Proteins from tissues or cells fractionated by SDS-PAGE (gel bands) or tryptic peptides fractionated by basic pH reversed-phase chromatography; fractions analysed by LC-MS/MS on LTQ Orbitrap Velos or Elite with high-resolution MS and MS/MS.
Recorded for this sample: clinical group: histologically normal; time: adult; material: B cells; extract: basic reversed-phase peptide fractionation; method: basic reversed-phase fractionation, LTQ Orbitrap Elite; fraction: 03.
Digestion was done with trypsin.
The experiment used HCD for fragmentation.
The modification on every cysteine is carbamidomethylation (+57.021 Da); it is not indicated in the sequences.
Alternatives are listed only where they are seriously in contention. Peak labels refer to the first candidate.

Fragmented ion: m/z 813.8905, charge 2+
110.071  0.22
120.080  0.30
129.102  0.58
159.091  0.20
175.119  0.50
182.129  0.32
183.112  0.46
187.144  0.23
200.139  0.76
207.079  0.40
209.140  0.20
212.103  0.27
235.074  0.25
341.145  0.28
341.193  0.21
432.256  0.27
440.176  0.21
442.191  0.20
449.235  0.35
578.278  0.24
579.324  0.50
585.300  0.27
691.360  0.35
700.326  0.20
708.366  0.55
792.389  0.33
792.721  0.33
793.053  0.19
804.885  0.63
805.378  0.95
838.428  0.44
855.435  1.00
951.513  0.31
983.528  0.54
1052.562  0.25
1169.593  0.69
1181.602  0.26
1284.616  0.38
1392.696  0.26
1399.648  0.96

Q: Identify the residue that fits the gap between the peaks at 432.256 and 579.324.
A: Gap of 147.068 observed, consistent with residue mass 147.068 for phenylalanine (F).

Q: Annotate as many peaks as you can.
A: y(1) at 175.12, y(4) at 432.26, y(5) at 579.32, y(6) at 708.37, y(7) at 855.44, y(8) at 983.53, y(10) at 1169.59, y(10)^2+ at 585.30, y(11) at 1284.62, y(12) at 1399.65, y(12)^2+ at 700.33, b(4)-H2O at 440.18, a(2) at 200.14, p-H2O^2+ at 804.89, p-NH3^2+ at 805.38, imm. F at 120.08

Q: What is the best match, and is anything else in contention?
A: QVDN(deam)GEKFEFSGLR 99%

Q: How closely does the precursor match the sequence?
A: The calculated value is m/z 813.8916, and the resulting error is -1.3 ppm.

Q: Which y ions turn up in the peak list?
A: y1, y4, y5, y6, y7, y8, y10, y11 and y12.